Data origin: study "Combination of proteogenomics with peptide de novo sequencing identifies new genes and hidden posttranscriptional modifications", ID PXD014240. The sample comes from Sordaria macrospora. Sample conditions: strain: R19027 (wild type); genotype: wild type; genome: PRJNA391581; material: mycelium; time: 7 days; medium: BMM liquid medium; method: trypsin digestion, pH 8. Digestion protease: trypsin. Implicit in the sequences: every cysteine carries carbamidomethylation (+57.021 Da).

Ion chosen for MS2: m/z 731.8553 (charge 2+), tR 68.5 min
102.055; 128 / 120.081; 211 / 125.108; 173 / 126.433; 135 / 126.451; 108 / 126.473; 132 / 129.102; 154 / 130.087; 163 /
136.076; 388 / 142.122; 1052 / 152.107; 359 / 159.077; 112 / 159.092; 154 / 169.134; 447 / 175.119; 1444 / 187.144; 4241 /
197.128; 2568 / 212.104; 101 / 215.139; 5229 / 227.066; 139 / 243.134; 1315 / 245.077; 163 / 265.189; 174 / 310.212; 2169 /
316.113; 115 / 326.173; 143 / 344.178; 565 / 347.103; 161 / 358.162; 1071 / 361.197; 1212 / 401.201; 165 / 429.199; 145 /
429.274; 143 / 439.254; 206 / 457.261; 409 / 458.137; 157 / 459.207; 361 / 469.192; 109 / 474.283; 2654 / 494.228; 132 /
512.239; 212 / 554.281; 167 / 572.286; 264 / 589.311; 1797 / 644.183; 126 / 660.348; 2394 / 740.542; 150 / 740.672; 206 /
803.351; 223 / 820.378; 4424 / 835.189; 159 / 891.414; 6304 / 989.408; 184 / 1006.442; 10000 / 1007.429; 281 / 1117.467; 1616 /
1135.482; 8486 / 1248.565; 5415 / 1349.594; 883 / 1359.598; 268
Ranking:
1. LTLEDACADLWR (prob. 0.99)
Mods: only the fixed ones
Monoisotopic mass: 1461.6922 Da
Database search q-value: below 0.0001
Protein: UDP-glucose 4-epimerase (SMACR_01166, A0A8S8ZHJ5)
Precursor neutral mass: 1461.696 Da
Order not shown by the fragments: L1-T2
Explained peaks:
- 102.055: imm(E)
- 159.092: imm(W)
- 175.119: y1
- 187.144: a2
- 197.128: b2-H2O
- 215.139: b2
- 227.066: int. ED-H2O
- 243.134: int. LE
- 245.077: int. ED
- 310.212: b3-H2O
- 316.113: int. EDA
- 347.103: int. DAC
- 358.162: int. LED
- 361.197: y2
- 429.199: int. LEDA
- 429.274: a4
- 439.254: b4-H2O
- 457.261: b4
- 459.207: int. TLED
- 474.283: y3
- 554.281: b5-H2O
- 572.286: b5
- 589.311: y4
- 660.348: y5
- 803.351: b7
- 820.378: y6
- 891.414: y7
- 1006.442: y8
- 1117.467: y9-H2O
- 1135.482: y9
- 1248.565: y10